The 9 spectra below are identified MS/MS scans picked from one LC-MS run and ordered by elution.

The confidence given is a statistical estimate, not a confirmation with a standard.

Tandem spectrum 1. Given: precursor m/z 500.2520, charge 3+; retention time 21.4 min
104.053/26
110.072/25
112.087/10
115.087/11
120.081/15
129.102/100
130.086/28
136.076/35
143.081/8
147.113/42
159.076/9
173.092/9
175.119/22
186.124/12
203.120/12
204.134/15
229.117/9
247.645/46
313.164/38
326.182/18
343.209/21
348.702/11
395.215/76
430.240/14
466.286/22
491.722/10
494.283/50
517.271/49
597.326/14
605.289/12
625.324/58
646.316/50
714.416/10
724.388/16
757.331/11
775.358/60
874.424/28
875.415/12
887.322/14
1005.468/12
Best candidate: RTHVMVEESSPAR
Probability correct: 99%
Modifications: none
Fragment ions:
104.053/26 (imm. M)
110.072/25 (imm. H)
112.087/10 (imm. R-NH3)
115.087/11 (unassigned)
120.081/15 (unassigned)
129.102/100 (unassigned)
130.086/28 (unassigned)
136.076/35 (unassigned)
143.081/8 (unassigned)
147.113/42 (unassigned)
159.076/9 (unassigned)
173.092/9 (unassigned)
175.119/22 (y1)
186.124/12 (unassigned)
203.120/12 (unassigned)
204.134/15 (unassigned)
229.117/9 (internal-VE)
247.645/46 (b4^2+)
313.164/38 (b5^2+)
326.182/18 (y3-NH3)
343.209/21 (y3)
348.702/11 (unassigned)
395.215/76 (b3)
430.240/14 (y4)
466.286/22 (a4)
491.722/10 (unassigned)
494.283/50 (b4)
517.271/49 (y5)
597.326/14 (a5)
605.289/12 (unassigned)
625.324/58 (b5)
646.316/50 (y6)
714.416/10 (unassigned)
724.388/16 (b6)
757.331/11 (unassigned)
775.358/60 (y7)
874.424/28 (y8)
875.415/12 (unassigned)
887.322/14 (unassigned)
1005.468/12 (y9)

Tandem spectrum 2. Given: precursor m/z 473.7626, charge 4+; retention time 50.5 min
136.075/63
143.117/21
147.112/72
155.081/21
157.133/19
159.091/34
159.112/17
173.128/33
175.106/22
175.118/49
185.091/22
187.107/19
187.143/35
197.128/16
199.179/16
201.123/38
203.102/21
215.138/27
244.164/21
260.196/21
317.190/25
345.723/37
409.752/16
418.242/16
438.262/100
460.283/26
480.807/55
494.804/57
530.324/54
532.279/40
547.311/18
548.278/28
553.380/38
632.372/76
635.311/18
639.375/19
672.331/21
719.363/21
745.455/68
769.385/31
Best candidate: RVAIIHAGGLAPGM(ox)NTAAR
Probability correct: 98%
Modifications: oxidation on M14
Fragment ions:
136.075/63 (unassigned)
143.117/21 (unassigned)
147.112/72 (unassigned)
155.081/21 (unassigned)
157.133/19 (unassigned)
159.091/34 (unassigned)
159.112/17 (unassigned)
173.128/33 (unassigned)
175.106/22 (unassigned)
175.118/49 (y1)
185.091/22 (unassigned)
187.107/19 (unassigned)
187.143/35 (unassigned)
197.128/16 (unassigned)
199.179/16 (unassigned)
201.123/38 (unassigned)
203.102/21 (unassigned)
215.138/27 (unassigned)
244.164/21 (unassigned)
260.196/21 (unassigned)
317.190/25 (y3)
345.723/37 (b6^2+)
409.752/16 (b8^2+)
418.242/16 (y4)
438.262/100 (b9^2+)
460.283/26 (unassigned)
480.807/55 (unassigned)
494.804/57 (b10^2+)
530.324/54 (b11^2+)
532.279/40 (y5)
547.311/18 (unassigned)
548.278/28 (unassigned)
553.380/38 (b5)
632.372/76 (unassigned)
635.311/18 (unassigned)
639.375/19 (unassigned)
672.331/21 (unassigned)
719.363/21 (unassigned)
745.455/68 (unassigned)
769.385/31 (unassigned)

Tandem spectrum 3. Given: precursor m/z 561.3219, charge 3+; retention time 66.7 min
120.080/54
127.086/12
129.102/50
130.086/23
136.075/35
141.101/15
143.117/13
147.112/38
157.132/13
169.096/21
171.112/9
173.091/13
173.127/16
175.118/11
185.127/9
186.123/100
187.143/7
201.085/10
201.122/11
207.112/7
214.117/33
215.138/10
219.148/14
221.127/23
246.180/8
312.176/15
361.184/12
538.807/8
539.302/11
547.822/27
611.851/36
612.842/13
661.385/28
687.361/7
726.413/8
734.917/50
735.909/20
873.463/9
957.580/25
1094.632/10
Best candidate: NVFVGAHGNSIRALVK
Probability correct: 90%
Modifications: none
Fragment ions:
120.080/54 (imm. F)
127.086/12 (unassigned)
129.102/50 (y1-H2O)
130.086/23 (y1-NH3)
136.075/35 (unassigned)
141.101/15 (unassigned)
143.117/13 (unassigned)
147.112/38 (y1)
157.132/13 (internal-AL-CO)
169.096/21 (unassigned)
171.112/9 (unassigned)
173.091/13 (unassigned)
173.127/16 (internal-SI-CO)
175.118/11 (unassigned)
185.127/9 (internal-AL)
186.123/100 (a2)
187.143/7 (unassigned)
201.085/10 (unassigned)
201.122/11 (internal-SI)
207.112/7 (unassigned)
214.117/33 (b2)
215.138/10 (unassigned)
219.148/14 (unassigned)
221.127/23 (unassigned)
246.180/8 (y2)
312.176/15 (unassigned)
361.184/12 (b3)
538.807/8 (unassigned)
539.302/11 (unassigned)
547.822/27 (y10^2+)
611.851/36 (y12^2+)
612.842/13 (unassigned)
661.385/28 (y13^2+)
687.361/7 (unassigned)
726.413/8 (unassigned)
734.917/50 (y14^2+)
735.909/20 (unassigned)
873.463/9 (unassigned)
957.580/25 (y9)
1094.632/10 (y10)

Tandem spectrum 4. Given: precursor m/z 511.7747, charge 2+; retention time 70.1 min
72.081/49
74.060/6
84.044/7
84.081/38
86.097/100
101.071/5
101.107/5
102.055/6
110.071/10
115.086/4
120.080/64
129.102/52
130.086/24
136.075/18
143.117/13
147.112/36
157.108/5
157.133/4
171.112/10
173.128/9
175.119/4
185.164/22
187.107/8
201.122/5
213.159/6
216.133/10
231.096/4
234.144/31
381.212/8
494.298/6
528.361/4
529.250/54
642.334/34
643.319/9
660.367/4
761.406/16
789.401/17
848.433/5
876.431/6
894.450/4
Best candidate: RWADIFSK
Probability correct: 98%
Modifications: none
Fragment ions:
72.081/49 (unassigned)
74.060/6 (unassigned)
84.044/7 (unassigned)
84.081/38 (imm. K-NH3)
86.097/100 (imm. L/I)
101.071/5 (unassigned)
101.107/5 (imm. K)
102.055/6 (unassigned)
110.071/10 (unassigned)
115.086/4 (unassigned)
120.080/64 (imm. F)
129.102/52 (y1-H2O)
130.086/24 (y1-NH3)
136.075/18 (unassigned)
143.117/13 (unassigned)
147.112/36 (y1)
157.108/5 (unassigned)
157.133/4 (unassigned)
171.112/10 (unassigned)
173.128/9 (unassigned)
175.119/4 (unassigned)
185.164/22 (unassigned)
187.107/8 (unassigned)
201.122/5 (unassigned)
213.159/6 (unassigned)
216.133/10 (y2-H2O)
231.096/4 (unassigned)
234.144/31 (y2)
381.212/8 (y3)
494.298/6 (y4)
528.361/4 (unassigned)
529.250/54 (b4)
642.334/34 (b5)
643.319/9 (unassigned)
660.367/4 (unassigned)
761.406/16 (a6)
789.401/17 (b6)
848.433/5 (y7-H2O)
876.431/6 (b7)
894.450/4 (unassigned)

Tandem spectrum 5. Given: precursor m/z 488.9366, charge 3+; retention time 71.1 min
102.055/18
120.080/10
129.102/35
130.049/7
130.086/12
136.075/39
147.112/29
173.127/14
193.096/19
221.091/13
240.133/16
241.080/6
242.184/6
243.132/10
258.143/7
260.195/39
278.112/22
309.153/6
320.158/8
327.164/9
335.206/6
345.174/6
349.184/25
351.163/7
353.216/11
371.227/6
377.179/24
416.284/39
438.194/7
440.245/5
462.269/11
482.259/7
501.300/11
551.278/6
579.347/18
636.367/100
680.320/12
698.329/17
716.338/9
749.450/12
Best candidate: EKIEESLGYGVIK
Probability correct: 99%
Modifications: none
Fragment ions:
102.055/18 (a1)
120.080/10 (unassigned)
129.102/35 (y1-H2O)
130.049/7 (unassigned)
130.086/12 (y1-NH3)
136.075/39 (imm. Y)
147.112/29 (y1)
173.127/14 (unassigned)
193.096/19 (internal-GY-CO)
221.091/13 (internal-GY)
240.133/16 (b2-H2O)
241.080/6 (unassigned)
242.184/6 (y2-H2O)
243.132/10 (internal-IE)
258.143/7 (b2)
260.195/39 (y2)
278.112/22 (internal-GYG)
309.153/6 (unassigned)
320.158/8 (internal-YGV)
327.164/9 (unassigned)
335.206/6 (unassigned)
345.174/6 (unassigned)
349.184/25 (unassigned)
351.163/7 (unassigned)
353.216/11 (b3-H2O)
371.227/6 (b3)
377.179/24 (internal-GYGV)
416.284/39 (y4)
438.194/7 (unassigned)
440.245/5 (unassigned)
462.269/11 (unassigned)
482.259/7 (b4-H2O)
501.300/11 (unassigned)
551.278/6 (unassigned)
579.347/18 (y5)
636.367/100 (y6)
680.320/12 (unassigned)
698.329/17 (b6-H2O)
716.338/9 (b6)
749.450/12 (y7)

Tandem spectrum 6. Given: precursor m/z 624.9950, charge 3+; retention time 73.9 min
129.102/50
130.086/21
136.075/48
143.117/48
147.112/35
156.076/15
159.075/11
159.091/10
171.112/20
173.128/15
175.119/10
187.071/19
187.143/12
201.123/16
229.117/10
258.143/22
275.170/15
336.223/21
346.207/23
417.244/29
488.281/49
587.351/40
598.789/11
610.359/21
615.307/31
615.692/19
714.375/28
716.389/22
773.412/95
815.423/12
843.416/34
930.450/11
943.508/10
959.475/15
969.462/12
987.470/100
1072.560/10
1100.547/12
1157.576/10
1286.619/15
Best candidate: TVREEVESGLGEVAAAQK
Probability correct: 99%
Modifications: none
Fragment ions:
129.102/50 (y1-H2O)
130.086/21 (y1-NH3)
136.075/48 (unassigned)
143.117/48 (internal-GL-CO)
147.112/35 (y1)
156.076/15 (unassigned)
159.075/11 (internal-GE-CO)
159.091/10 (unassigned)
171.112/20 (internal-GL)
173.128/15 (a2)
175.119/10 (unassigned)
187.071/19 (internal-GE)
187.143/12 (unassigned)
201.123/16 (b2)
229.117/10 (internal-EV)
258.143/22 (y2-NH3)
275.170/15 (y2)
336.223/21 (unassigned)
346.207/23 (y3)
417.244/29 (y4)
488.281/49 (y5)
587.351/40 (y6)
598.789/11 (unassigned)
610.359/21 (unassigned)
615.307/31 (b5)
615.692/19 (unassigned)
714.375/28 (b6)
716.389/22 (y7)
773.412/95 (y8)
815.423/12 (a7)
843.416/34 (b7)
930.450/11 (b8)
943.508/10 (y10)
959.475/15 (a9)
969.462/12 (b9-H2O)
987.470/100 (b9)
1072.560/10 (a10)
1100.547/12 (b10)
1157.576/10 (b11)
1286.619/15 (b12)

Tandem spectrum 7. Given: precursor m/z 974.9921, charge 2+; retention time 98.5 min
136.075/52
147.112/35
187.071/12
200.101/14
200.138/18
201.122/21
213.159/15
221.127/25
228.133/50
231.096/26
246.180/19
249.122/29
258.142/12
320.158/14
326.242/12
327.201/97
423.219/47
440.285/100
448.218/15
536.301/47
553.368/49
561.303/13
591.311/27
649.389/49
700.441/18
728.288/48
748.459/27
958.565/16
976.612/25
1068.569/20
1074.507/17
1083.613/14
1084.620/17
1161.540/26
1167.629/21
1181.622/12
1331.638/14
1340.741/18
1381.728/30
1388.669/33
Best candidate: TFAQLGGLSTPPEMTGDVK
Probability correct: 99%
Modifications: none
Fragment ions:
136.075/52 (unassigned)
147.112/35 (y1)
187.071/12 (unassigned)
200.101/14 (unassigned)
200.138/18 (unassigned)
201.122/21 (unassigned)
213.159/15 (unassigned)
221.127/25 (a2)
228.133/50 (internal-LGG)
231.096/26 (unassigned)
246.180/19 (y2)
249.122/29 (b2)
258.142/12 (internal-GLS)
320.158/14 (b3)
326.242/12 (unassigned)
327.201/97 (unassigned)
423.219/47 (unassigned)
440.285/100 (unassigned)
448.218/15 (b4)
536.301/47 (unassigned)
553.368/49 (unassigned)
561.303/13 (b5)
591.311/27 (unassigned)
649.389/49 (unassigned)
700.441/18 (unassigned)
728.288/48 (unassigned)
748.459/27 (unassigned)
958.565/16 (unassigned)
976.612/25 (unassigned)
1068.569/20 (unassigned)
1074.507/17 (y10)
1083.613/14 (unassigned)
1084.620/17 (unassigned)
1161.540/26 (y11)
1167.629/21 (unassigned)
1181.622/12 (unassigned)
1331.638/14 (y13)
1340.741/18 (unassigned)
1381.728/30 (unassigned)
1388.669/33 (y14)

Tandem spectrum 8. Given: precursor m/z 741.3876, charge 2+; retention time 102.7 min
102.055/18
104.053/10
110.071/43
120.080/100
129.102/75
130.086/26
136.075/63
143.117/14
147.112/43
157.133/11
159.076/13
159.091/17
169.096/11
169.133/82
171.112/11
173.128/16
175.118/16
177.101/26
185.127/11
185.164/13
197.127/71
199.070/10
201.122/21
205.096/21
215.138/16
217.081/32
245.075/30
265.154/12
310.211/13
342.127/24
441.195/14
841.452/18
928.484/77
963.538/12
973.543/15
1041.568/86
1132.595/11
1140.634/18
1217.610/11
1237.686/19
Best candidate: DEPVISTRYVGFV
Probability correct: 99%
Modifications: none
Fragment ions:
102.055/18 (imm. E)
104.053/10 (unassigned)
110.071/43 (unassigned)
120.080/100 (imm. F)
129.102/75 (unassigned)
130.086/26 (unassigned)
136.075/63 (imm. Y)
143.117/14 (unassigned)
147.112/43 (unassigned)
157.133/11 (unassigned)
159.076/13 (unassigned)
159.091/17 (unassigned)
169.096/11 (unassigned)
169.133/82 (internal-PV-CO)
171.112/11 (unassigned)
173.128/16 (internal-IS-CO)
175.118/16 (unassigned)
177.101/26 (internal-GF-CO)
185.127/11 (unassigned)
185.164/13 (unassigned)
197.127/71 (internal-PV)
199.070/10 (unassigned)
201.122/21 (internal-IS)
205.096/21 (internal-GF)
215.138/16 (unassigned)
217.081/32 (a2)
245.075/30 (b2)
265.154/12 (y2)
310.211/13 (internal-PVI)
342.127/24 (b3)
441.195/14 (b4)
841.452/18 (y7)
928.484/77 (y8)
963.538/12 (unassigned)
973.543/15 (unassigned)
1041.568/86 (y9)
1132.595/11 (unassigned)
1140.634/18 (y10)
1217.610/11 (b11)
1237.686/19 (y11)

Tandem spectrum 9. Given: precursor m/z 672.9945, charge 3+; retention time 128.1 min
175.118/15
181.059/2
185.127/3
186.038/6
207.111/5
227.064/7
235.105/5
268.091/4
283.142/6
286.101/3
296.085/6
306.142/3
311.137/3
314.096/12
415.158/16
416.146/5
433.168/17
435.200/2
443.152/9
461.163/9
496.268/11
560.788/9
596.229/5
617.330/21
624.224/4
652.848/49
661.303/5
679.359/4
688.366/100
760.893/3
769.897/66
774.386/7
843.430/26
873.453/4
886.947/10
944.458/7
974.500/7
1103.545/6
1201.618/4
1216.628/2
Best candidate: EDSFYAALETVLSRMER
Probability correct: 99%
Modifications: none
Fragment ions:
175.118/15 (y1)
181.059/2 (unassigned)
185.127/3 (internal-AL)
186.038/6 (unassigned)
207.111/5 (internal-SF-CO)
227.064/7 (b2-H2O)
235.105/5 (internal-SF)
268.091/4 (unassigned)
283.142/6 (internal-FY-CO)
286.101/3 (unassigned)
296.085/6 (unassigned)
306.142/3 (internal-YAA)
311.137/3 (internal-FY)
314.096/12 (b3-H2O)
415.158/16 (unassigned)
416.146/5 (unassigned)
433.168/17 (unassigned)
435.200/2 (y3)
443.152/9 (unassigned)
461.163/9 (b4-H2O)
496.268/11 (y8^2+)
560.788/9 (y9^2+)
596.229/5 (unassigned)
617.330/21 (y10^2+)
624.224/4 (b5-H2O)
652.848/49 (y11^2+)
661.303/5 (y5-NH3)
679.359/4 (y12-H2O^2+)
688.366/100 (y12^2+)
760.893/3 (y13-H2O^2+)
769.897/66 (y13^2+)
774.386/7 (y6-NH3)
843.430/26 (y14^2+)
873.453/4 (y7-NH3)
886.947/10 (y15^2+)
944.458/7 (y16^2+)
974.500/7 (y8-NH3)
1103.545/6 (y9-NH3)
1201.618/4 (unassigned)
1216.628/2 (y10-NH3)

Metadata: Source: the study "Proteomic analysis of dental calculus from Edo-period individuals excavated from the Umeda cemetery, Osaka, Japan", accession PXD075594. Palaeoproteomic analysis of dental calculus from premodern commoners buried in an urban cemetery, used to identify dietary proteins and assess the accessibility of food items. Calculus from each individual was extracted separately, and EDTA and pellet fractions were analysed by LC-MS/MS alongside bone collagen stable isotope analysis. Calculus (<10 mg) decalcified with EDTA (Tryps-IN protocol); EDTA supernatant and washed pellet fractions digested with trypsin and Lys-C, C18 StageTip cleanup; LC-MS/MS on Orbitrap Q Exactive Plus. Conditions of this sample: organism: Homo sapiens; material: dental calculus (archaeological). Proteins were proteolysed with trypsin. MS instrument: Q Exactive Plus | fragmentation: HCD.